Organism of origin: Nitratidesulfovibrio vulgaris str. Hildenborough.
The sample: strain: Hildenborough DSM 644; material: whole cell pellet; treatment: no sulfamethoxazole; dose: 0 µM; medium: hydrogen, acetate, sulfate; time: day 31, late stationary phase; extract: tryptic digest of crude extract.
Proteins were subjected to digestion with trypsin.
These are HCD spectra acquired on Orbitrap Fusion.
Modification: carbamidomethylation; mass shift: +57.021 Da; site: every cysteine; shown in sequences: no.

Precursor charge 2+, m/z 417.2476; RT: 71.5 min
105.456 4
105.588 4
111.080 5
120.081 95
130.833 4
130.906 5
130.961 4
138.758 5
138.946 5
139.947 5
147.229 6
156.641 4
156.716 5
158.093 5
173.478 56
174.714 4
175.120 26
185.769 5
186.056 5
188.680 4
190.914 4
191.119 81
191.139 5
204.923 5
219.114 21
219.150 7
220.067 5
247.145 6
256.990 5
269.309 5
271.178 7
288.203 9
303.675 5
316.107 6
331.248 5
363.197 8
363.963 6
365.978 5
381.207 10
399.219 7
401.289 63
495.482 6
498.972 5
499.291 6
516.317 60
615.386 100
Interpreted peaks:
- 175.120: y1+ +R
- 288.203: y2+ +L
- 401.289: y3+ +L
- 516.317: y4+ +D
- 615.386: y5+ +V
- 219.114: b2+ +AF
- 158.093: y1-NH3+
- 271.178: y2-NH3+
- 499.291: y4-NH3+
- 191.119: a2+
- 219.150: int FV-CO
- 247.145: int FV
- 120.081: imm. F
Proposed peptide: AFVDLLR
Match probability: 99%
Monoisotopic mass: 832.4807 Da
Error: -0.0 ppm
Cleavages seen: 5 of 6
Organism: Nitratidesulfovibrio vulgaris
Precursor neutral mass: 832.481 Da